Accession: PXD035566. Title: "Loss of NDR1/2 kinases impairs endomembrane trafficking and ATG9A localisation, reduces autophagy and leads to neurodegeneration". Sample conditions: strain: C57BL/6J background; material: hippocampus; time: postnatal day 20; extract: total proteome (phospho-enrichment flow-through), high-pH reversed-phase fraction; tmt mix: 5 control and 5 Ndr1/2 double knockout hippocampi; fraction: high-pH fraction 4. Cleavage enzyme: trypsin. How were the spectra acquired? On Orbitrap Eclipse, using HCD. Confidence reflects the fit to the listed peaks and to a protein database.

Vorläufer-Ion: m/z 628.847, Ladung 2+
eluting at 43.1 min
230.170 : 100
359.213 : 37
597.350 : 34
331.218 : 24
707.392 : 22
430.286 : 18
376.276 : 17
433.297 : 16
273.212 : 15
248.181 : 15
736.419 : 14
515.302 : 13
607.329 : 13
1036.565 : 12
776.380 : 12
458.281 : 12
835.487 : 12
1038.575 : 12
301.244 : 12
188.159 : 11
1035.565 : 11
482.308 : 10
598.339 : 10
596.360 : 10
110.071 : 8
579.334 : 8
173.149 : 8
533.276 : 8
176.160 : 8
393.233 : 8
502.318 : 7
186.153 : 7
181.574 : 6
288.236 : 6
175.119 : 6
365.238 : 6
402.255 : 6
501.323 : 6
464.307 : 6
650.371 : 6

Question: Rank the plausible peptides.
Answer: (tmt)-TSDFGSGK(tmt)
Certainty: very likely, 95%
Next best: none

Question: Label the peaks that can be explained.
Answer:
230.170 → whole tag
331.218 → b1
376.276 → y1
433.297 → y2
502.318 → y3-H2O
533.276 → b3
707.392 → y5-NH3

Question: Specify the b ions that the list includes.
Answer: b1 and b3.